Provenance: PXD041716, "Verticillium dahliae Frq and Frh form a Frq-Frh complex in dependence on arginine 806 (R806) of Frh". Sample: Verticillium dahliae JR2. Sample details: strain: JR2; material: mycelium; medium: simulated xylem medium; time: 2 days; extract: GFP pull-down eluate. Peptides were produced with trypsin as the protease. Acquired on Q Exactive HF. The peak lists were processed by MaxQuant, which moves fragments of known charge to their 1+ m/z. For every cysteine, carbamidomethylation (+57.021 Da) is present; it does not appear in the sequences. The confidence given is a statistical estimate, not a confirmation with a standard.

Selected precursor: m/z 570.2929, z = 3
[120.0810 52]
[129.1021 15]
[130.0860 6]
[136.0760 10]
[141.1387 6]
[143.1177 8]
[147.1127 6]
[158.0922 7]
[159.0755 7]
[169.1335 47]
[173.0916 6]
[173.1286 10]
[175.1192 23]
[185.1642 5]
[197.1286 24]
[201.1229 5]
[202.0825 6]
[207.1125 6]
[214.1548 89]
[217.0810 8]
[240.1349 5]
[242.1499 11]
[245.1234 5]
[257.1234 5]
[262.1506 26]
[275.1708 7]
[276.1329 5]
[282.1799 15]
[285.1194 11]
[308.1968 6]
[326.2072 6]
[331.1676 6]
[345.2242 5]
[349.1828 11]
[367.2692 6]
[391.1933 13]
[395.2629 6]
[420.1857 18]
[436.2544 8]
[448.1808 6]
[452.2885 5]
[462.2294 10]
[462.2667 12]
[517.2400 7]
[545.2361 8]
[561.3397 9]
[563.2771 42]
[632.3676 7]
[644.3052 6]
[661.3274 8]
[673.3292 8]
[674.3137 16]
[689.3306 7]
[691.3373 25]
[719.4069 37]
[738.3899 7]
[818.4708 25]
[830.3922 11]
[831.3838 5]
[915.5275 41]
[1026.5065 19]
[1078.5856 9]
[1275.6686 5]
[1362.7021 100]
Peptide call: QFVSTLAAFAPNDTAR [fairly high]
Modified residues: none
Formula: C76H117N21O24
Calculated monoisotopic mass: 1707.8580 Da
Explained intensity: 15%
Bond coverage: 5 of 15
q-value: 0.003
Species: Verticillium dahliae
Neutral mass: 1707.857 Da
Residues the ladder does not order: Q1-F2, V3-S4, L6-A10, P11-A15
Explained peaks: y1 at 175.12, y6 at 673.33, b2 at 276.13, b4 at 462.23, b5 at 563.28, y1-NH3 at 158.09, immonium F at 120.08